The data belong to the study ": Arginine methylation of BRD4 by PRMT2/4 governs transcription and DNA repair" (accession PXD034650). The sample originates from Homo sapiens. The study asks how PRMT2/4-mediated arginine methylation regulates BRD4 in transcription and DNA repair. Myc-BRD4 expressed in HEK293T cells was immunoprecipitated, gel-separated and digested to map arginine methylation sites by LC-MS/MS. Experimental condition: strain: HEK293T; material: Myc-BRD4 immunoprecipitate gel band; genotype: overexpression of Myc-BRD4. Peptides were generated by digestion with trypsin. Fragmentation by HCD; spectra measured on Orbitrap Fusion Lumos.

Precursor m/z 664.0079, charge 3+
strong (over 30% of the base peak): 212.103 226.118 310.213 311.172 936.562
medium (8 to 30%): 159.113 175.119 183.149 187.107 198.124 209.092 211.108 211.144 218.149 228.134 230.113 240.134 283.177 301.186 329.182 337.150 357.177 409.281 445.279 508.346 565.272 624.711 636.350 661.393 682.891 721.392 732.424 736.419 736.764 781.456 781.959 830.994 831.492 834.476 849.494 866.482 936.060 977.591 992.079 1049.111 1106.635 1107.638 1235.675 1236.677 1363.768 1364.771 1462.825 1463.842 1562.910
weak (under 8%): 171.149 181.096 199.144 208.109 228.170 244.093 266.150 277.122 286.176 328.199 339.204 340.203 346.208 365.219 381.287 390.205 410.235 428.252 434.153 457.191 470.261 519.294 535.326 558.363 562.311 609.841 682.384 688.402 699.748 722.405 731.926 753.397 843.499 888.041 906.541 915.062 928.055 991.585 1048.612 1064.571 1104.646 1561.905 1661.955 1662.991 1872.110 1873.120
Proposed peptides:
1. INELPTEETEIM[Dioxidation]IVQAK, probability 0.40
Neutral mass: 1989.002 Da
Fragment assignments: {"b2": 228.134, "b3": 357.177, "a3": 329.182, "y6": 721.392, "b2-NH3": 211.108, "y4": 445.279, "y7": 834.476, "y2": 218.149, "b4": 470.261, "y5": 558.363, "y3": 346.208, "y3-H2O": 328.199, "y4-NH3": 428.252, "y9": 1064.571}